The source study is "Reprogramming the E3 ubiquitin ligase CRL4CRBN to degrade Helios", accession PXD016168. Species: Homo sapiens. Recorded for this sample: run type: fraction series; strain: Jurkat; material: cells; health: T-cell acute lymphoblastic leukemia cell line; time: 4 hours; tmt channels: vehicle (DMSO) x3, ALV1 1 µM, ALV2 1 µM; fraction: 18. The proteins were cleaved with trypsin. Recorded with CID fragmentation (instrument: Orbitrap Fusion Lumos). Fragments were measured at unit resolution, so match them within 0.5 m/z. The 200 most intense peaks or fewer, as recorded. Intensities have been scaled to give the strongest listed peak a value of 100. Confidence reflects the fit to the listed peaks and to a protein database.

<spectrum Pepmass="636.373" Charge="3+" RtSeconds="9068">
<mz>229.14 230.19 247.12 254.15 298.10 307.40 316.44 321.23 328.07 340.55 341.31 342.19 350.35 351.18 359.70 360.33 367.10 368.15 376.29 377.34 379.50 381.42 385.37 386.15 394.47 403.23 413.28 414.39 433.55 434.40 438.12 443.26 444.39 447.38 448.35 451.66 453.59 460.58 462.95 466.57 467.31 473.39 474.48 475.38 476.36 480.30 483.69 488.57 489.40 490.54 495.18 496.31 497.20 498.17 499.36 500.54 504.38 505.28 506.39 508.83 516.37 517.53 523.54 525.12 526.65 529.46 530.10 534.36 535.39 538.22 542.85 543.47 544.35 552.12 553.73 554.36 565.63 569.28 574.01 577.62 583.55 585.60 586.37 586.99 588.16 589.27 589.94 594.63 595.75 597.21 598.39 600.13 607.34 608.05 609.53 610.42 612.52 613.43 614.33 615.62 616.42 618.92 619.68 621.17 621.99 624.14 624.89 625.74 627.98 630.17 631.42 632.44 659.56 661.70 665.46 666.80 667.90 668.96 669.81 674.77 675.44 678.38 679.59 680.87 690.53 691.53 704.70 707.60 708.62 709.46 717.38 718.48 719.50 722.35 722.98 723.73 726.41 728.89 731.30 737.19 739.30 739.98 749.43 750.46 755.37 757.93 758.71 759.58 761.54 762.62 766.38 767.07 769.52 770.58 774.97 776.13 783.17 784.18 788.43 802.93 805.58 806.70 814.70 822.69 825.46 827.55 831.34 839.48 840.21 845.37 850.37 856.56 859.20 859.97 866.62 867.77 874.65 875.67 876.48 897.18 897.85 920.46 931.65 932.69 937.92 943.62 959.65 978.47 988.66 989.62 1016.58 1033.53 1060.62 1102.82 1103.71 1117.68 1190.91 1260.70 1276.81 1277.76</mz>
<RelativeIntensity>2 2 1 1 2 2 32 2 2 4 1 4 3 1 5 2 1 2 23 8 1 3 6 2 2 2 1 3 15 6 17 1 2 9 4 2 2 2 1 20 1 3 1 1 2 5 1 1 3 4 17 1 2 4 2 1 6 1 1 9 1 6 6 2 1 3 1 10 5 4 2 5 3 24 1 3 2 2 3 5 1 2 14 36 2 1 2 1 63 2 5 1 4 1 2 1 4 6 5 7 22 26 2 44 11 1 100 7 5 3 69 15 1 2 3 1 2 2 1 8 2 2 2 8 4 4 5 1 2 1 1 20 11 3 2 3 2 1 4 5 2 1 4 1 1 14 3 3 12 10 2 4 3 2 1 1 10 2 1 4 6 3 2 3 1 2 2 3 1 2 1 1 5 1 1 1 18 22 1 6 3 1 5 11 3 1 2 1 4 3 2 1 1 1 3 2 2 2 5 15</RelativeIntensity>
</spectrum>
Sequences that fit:
* [TMT6plex]-YLLAALGGNSSPSAK[TMT6plex] (prob. 99%)
Modified residues: a TMT 6/10/11-plex tag on the N-terminus and a TMT 6/10/11-plex tag on K15
Calculated mass: 1906.0930 Da
Matched intensity: 36%
Protein match: Large ribosomal subunit protein P2 (RPLP2, P05387)
Termini: one end was not made by the enzyme
Stretches of unproven order: L2-A4
Ion assignments:
y4(2+)	316.44
y1	376.29
y1 iso1	377.34
y2	447.38
b7(2+)	466.57
b8(2+)	495.18
y3	534.36
b9(2+)	552.12
b10-H2O(2+)	586.37
b10(2+)	595.75
y4-H2O	613.43
y4	631.42
y4 iso1	632.44
b4	690.53
y5	718.48
y5 iso1	719.50
y14(2+)	757.93
b5	761.54
y6	805.58
y6 iso1	806.70
b6	874.65
b7	931.65
b8	988.66
b8 iso1	989.62
b11	1276.81